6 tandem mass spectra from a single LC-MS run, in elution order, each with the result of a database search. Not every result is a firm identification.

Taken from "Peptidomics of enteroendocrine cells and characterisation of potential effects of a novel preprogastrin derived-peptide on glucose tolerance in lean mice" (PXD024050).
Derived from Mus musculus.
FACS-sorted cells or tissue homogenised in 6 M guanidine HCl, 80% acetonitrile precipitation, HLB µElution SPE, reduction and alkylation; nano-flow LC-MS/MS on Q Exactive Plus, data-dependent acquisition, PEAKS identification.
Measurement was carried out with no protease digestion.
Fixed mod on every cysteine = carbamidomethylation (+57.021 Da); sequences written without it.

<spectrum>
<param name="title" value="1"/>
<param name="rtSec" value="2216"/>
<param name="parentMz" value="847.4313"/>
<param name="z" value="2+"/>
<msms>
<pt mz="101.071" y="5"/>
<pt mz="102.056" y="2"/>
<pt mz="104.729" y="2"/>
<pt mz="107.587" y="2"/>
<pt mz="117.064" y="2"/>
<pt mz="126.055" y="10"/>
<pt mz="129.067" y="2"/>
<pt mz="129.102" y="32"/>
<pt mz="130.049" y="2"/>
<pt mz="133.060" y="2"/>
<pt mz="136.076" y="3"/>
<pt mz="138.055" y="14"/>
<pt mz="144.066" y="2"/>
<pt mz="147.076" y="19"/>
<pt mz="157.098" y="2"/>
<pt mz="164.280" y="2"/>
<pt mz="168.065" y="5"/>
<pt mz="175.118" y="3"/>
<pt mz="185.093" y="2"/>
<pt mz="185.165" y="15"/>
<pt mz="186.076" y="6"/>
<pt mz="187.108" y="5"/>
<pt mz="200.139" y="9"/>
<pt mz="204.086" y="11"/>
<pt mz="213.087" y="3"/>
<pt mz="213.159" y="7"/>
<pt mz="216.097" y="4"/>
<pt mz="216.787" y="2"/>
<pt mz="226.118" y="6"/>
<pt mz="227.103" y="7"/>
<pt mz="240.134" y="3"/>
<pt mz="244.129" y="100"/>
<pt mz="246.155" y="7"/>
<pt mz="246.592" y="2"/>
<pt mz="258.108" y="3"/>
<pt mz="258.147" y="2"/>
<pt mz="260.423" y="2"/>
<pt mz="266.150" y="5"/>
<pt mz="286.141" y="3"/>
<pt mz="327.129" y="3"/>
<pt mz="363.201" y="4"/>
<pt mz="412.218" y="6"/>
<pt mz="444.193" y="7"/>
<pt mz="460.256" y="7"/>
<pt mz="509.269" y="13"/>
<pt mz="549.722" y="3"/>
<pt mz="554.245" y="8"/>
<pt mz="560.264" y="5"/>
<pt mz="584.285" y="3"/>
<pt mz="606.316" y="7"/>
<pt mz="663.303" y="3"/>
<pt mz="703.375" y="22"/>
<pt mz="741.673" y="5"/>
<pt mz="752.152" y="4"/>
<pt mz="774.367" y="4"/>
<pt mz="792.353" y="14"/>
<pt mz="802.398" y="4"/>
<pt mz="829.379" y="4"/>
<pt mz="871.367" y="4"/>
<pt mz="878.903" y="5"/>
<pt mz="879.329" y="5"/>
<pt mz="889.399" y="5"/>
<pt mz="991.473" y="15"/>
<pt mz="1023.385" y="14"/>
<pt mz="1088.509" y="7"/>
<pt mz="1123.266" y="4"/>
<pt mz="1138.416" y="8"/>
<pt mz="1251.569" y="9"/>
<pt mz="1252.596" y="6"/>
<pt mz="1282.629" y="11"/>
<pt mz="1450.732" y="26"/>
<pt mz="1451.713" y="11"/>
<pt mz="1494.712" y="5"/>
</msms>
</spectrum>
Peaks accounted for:
147.076,y1
244.129,y2
412.218,y4
509.269,y5
606.316,y6
703.375,y7
1494.712,y15
200.139,b2
991.473,b10
1282.629,b13
1450.732,b15
129.067,y1-H2O
130.049,y1-NH3
226.118,y2-H2O
227.103,y2-NH3
584.285,b12-H2O 2+
258.108,int(EQ)
266.150,int(PPA)
363.201,int(PPPA)
460.256,int(PPPPA)
101.071,Imm-Q
102.056,Imm-E
Possible peptides:
#1 AKPPPGGEQEPPPPAPQ (probable, 90%)

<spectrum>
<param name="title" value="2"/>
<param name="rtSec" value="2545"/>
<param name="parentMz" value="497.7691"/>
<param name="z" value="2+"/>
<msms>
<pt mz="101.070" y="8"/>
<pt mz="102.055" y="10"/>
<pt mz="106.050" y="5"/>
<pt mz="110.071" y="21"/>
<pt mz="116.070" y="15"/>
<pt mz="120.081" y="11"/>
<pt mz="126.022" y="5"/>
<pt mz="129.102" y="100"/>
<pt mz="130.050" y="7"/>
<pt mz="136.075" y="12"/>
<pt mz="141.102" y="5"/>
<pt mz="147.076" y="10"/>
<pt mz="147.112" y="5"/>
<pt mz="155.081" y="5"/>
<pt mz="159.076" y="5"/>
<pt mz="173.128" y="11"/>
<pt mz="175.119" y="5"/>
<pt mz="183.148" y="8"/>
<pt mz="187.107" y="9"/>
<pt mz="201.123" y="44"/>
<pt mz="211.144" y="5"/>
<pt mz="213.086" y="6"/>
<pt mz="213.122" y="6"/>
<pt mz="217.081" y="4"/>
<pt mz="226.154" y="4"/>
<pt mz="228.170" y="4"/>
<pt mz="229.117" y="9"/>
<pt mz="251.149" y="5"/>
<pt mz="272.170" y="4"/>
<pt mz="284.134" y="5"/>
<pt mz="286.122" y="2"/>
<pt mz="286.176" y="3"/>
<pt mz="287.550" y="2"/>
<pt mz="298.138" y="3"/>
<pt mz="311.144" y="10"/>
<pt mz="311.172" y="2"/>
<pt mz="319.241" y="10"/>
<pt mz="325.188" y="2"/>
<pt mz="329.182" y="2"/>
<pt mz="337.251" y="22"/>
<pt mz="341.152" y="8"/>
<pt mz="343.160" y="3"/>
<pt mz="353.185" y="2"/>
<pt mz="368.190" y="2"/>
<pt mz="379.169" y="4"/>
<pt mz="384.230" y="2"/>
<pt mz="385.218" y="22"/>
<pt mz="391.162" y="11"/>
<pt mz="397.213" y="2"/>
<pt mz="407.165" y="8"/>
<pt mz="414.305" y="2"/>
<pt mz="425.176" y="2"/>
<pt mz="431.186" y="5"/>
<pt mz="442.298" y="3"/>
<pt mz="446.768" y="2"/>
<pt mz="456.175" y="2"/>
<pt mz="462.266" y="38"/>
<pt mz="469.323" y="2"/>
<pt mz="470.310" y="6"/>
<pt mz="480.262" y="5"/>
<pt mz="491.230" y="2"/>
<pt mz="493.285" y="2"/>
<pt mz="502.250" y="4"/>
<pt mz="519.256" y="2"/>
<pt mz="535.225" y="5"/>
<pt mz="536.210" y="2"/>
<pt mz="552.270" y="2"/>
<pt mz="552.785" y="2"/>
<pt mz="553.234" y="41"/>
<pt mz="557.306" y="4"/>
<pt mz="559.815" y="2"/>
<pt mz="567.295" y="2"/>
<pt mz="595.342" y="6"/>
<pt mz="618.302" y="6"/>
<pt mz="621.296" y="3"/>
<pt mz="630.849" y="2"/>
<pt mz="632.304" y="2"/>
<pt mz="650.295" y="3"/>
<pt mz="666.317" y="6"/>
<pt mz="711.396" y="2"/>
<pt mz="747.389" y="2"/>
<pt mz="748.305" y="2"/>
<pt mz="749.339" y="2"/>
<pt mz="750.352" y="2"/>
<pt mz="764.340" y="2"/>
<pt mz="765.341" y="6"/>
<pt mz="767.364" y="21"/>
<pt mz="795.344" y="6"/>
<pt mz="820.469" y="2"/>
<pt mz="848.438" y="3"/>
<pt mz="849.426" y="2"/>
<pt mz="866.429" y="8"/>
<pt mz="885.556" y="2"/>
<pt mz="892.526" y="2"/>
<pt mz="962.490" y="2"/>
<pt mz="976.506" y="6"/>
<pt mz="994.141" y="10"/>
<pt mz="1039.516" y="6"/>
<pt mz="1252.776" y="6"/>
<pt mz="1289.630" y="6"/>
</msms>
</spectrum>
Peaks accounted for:
147.076,y1
284.134,y2
341.152,y3
456.175,y4
553.234,y5
666.317,y6
767.364,y7
866.429,y8
228.170,b2
442.298,b4
711.396,b7
130.050,y1-NH3
535.225,y5-H2O
536.210,y5-NH3
211.144,b2-NH3
414.305,a4
407.165,int(PDGH)
101.070,Imm-Q
110.071,Imm-H
Possible peptides:
#1 KVTLPDGHQ (confident, 99%)

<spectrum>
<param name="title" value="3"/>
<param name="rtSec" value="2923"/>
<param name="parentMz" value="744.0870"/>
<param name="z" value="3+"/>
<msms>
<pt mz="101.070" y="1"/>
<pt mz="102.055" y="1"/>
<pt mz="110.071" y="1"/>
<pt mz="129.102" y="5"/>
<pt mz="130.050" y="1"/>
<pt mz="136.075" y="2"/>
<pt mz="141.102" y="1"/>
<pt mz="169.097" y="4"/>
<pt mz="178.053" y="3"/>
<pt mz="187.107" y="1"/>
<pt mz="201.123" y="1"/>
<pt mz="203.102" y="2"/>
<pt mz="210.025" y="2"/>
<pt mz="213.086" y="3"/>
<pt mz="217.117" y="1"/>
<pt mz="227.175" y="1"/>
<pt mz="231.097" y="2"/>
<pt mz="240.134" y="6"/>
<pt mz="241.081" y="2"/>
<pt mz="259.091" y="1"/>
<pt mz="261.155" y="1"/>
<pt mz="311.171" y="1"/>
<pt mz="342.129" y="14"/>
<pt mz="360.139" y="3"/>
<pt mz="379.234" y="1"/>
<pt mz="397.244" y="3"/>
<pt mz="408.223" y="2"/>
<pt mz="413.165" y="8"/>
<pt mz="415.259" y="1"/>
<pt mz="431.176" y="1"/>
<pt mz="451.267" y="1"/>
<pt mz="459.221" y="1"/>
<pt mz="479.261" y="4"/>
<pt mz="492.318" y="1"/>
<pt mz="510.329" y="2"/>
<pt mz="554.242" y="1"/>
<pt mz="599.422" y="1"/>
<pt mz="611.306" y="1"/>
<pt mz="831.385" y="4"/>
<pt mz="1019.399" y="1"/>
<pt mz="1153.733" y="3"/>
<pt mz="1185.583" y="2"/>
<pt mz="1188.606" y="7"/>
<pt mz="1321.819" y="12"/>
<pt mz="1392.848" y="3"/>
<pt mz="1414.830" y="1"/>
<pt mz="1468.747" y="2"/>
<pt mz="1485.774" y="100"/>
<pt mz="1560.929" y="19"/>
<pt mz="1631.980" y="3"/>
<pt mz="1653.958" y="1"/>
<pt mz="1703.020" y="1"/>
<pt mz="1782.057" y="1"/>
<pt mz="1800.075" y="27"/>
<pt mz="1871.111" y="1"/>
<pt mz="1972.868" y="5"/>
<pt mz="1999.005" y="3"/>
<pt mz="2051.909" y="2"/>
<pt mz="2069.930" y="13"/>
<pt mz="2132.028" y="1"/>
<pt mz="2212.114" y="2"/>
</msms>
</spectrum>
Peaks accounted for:
599.422,y5
1153.733,y10
1321.819,y12
1392.848,y13
1560.929,y15
1631.980,y16
1703.020,y17
1800.075,y18
1871.111,y19
130.050,b1
259.091,b2
360.139,b3
431.176,b4
129.102,y1-H2O
1782.057,y18-H2O
241.081,b2-H2O
342.129,b3-H2O
413.165,b4-H2O
102.055,a1
231.097,a2
240.134,int(APA)
311.171,int(APAA)
408.223,int(PAAPA)
479.261,int(PAAPAA)
Possible peptides:
#1 [Acetyl]-SETAPAAPAAPAPVEKTPVKKK (confident, 99%)

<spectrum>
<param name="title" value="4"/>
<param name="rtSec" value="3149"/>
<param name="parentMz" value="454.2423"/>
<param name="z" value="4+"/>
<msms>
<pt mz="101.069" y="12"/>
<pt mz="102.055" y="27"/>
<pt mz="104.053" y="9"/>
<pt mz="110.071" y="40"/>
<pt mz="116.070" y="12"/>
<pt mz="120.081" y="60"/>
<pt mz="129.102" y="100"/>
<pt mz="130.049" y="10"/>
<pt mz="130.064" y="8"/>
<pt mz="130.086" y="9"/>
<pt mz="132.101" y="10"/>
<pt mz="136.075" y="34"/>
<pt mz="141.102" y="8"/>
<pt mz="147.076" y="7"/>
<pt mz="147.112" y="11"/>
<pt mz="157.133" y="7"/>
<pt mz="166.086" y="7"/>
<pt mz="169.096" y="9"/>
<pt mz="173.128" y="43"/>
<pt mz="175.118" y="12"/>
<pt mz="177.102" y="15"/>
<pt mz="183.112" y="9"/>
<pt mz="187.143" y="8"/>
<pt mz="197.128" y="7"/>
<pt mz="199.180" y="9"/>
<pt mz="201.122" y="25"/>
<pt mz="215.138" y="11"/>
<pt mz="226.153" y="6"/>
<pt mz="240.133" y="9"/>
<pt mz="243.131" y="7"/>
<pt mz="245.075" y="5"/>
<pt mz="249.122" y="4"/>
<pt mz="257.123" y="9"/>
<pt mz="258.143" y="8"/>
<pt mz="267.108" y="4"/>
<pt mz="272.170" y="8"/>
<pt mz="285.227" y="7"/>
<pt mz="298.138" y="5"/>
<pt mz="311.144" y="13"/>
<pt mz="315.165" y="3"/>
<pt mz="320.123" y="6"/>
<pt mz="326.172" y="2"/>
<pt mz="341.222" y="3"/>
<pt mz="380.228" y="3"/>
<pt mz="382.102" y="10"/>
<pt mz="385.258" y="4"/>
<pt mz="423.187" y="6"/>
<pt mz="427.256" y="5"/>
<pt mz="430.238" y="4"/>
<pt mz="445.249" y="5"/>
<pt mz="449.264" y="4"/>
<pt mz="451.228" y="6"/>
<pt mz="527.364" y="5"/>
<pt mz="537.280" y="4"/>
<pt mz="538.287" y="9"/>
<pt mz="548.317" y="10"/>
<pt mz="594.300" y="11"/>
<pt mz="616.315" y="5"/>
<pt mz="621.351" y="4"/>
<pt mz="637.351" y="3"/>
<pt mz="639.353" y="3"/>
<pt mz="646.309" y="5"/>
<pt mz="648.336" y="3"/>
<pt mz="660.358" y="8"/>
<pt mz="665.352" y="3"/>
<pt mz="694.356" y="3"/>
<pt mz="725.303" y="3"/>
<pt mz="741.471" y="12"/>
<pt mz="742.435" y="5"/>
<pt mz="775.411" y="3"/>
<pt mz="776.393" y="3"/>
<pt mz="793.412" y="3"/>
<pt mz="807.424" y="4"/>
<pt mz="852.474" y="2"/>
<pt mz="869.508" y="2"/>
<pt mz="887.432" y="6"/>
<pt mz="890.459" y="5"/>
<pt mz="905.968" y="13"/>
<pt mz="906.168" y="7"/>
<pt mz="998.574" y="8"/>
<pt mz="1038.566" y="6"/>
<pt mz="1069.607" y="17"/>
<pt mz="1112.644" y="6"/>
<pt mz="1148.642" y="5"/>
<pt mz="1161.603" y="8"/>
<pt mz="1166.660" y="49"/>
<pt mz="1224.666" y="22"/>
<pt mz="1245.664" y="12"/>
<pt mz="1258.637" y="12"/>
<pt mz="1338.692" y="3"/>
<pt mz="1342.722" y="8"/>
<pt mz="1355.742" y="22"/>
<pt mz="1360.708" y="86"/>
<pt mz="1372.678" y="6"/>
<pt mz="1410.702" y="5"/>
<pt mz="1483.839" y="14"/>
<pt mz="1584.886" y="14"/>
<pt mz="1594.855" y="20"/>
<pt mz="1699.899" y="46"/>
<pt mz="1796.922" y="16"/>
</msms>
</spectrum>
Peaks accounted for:
175.118,y1
272.170,y2
385.258,y3
449.264,y7 2+
1112.644,y9
621.351,y10 2+
1355.742,y11
1483.839,y12
742.435,y12 2+
538.287,y13 3+
1699.899,y14
537.280,b9 2+
594.300,b10 2+
548.317,y9-NH3 2+
1224.666,y10-NH3
1338.692,y11-NH3
1594.855,y13-H2O
102.055,Imm-E
Possible peptides:
#1 NSEKNESKRNLELPR (confident, 99%)

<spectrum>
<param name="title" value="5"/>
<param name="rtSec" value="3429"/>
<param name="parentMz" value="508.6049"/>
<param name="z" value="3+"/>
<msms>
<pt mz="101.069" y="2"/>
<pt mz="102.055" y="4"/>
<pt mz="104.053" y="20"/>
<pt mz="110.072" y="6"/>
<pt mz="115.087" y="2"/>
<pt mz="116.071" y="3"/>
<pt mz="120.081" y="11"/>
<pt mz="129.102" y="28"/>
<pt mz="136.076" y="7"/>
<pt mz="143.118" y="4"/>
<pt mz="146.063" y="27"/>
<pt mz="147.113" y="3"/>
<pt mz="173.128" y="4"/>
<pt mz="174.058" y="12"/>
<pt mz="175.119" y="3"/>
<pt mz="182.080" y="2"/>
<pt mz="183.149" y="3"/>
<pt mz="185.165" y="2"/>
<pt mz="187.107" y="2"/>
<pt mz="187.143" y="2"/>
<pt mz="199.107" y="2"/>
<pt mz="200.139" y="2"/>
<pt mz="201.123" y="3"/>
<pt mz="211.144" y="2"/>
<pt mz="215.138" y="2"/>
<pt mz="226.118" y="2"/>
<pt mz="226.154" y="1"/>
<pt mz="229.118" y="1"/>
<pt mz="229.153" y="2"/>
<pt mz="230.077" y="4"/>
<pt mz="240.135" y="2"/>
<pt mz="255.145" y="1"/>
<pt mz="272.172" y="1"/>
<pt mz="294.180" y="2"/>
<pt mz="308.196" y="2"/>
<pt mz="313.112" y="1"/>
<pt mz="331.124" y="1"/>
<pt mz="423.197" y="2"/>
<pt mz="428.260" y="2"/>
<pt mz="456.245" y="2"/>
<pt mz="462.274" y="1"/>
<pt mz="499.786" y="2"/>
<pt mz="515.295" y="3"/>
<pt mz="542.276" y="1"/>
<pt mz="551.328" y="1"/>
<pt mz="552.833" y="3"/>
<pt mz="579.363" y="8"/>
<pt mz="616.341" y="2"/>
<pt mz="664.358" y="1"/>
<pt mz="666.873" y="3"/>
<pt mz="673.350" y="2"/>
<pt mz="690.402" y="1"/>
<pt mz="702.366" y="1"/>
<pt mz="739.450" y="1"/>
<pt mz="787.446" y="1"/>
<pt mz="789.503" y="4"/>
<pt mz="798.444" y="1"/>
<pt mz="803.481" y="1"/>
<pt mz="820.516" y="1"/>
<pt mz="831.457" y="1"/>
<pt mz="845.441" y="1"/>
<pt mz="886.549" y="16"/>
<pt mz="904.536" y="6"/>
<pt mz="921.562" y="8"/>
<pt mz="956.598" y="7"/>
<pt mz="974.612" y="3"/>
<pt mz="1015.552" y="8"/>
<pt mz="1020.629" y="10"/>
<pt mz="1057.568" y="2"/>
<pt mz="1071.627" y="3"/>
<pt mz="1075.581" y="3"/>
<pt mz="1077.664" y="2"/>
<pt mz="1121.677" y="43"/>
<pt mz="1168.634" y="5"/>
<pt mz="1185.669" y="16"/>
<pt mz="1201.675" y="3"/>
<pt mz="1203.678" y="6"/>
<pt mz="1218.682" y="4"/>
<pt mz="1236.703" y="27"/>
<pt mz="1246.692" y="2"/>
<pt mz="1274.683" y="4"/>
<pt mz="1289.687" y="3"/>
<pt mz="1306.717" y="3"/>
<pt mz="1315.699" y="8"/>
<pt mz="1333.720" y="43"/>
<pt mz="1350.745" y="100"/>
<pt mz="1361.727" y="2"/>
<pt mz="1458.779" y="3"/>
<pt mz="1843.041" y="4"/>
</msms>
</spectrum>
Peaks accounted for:
294.180,y2
551.328,y4
820.516,y6
921.562,y7
1020.629,y8
1121.677,y9
1236.703,y10
1350.745,y11
174.058,b1
690.402,y5-NH3
803.481,y6-NH3
904.536,y7-NH3
552.833,y9-NH3 2+
1218.682,y10-H2O
1333.720,y11-NH3
666.873,y11-H2O 2+
146.063,a1
173.128,int(TV-CO)
187.143,int(TI-CO)
201.123,int(TV)
215.138,int(TI)
230.077,int(ND)
313.112,int(NDT-H2O)
331.124,int(NDT)
104.053,Imm-M
120.081,Imm-F
Possible peptides:
#1 [Acetyl]-MNDTVTIRTRKF (likely, 75%)
#2 [Acetyl]-MNDTVTLRTRKF (unlikely, 20%)
These differ only by I and L, which have the same mass.

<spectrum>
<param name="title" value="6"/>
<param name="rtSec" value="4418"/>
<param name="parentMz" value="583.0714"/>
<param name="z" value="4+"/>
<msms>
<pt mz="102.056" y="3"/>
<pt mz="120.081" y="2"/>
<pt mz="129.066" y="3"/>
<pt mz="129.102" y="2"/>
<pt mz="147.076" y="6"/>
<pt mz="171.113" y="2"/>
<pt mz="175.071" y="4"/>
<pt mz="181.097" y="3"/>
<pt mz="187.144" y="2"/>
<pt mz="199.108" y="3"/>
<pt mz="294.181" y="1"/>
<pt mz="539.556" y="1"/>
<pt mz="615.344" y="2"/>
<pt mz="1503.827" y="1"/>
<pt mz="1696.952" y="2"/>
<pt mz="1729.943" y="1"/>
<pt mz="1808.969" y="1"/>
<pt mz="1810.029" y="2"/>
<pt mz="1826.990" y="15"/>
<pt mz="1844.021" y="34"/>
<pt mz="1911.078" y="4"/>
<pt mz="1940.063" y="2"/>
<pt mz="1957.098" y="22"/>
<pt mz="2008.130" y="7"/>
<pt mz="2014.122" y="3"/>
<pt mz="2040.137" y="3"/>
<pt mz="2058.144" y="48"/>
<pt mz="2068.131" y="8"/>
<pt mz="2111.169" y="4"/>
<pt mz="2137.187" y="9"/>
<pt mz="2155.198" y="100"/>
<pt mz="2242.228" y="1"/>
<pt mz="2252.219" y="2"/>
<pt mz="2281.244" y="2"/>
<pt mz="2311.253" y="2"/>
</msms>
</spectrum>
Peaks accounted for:
1503.827,y12
1844.021,y15
615.344,y15 3+
1957.098,y16
2058.144,y17
2155.198,y18
539.556,y18 4+
2242.228,y19
175.071,b2
1729.943,y14-NH3
1826.990,y15-NH3
1940.063,y16-NH3
2040.137,y17-H2O
2137.187,y18-H2O
147.076,a2
171.113,int(PT-CO)
181.097,int(PT-H2O)
199.108,int(PT)
120.081,Imm-F
Possible peptides:
#1 SSPTIPSRLYSLLFRRTSTF (probable, 90%)